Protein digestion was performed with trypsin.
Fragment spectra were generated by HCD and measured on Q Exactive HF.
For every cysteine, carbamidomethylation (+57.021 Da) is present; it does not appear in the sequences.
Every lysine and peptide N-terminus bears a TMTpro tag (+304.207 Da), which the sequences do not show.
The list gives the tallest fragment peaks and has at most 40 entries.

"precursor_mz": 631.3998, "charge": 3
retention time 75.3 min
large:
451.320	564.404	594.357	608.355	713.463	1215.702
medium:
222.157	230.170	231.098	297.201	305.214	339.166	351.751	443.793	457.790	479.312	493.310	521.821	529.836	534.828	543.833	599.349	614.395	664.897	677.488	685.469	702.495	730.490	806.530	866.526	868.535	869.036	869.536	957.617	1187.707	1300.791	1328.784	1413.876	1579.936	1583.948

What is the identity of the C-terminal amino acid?
Lysine [K].

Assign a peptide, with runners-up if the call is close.
RIGVPSATEIIK
ID confidence: near certain
Also possible: none found

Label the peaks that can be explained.
231.098 int. TE, 305.214 intact tag, 451.320 y1, 457.790 b6(2+), 493.310 b7(2+), 534.828 b8-18(2+), 543.833 b8(2+), 564.404 y2, 599.349 b9-18(2+), 608.355 b9(2+), 614.395 b3-17, 664.897 b10(2+), 677.488 y3, 702.495 a4, 713.463 b4-17, 730.490 b4, 806.530 y4, 1187.707 a9, 1215.702 b9, 1300.791 y10-18, 1328.784 b10, 1413.876 y11-18

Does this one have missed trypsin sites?
Missed cleavages: 1; C-terminal to R1.

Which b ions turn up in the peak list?
b4, b6, b7, b8, b9 and b10.

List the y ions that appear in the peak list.
y1, y2, y3 and y4.

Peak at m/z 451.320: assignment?
That peak, m/z 451.320, is y1: the last residue (K), charge 1+.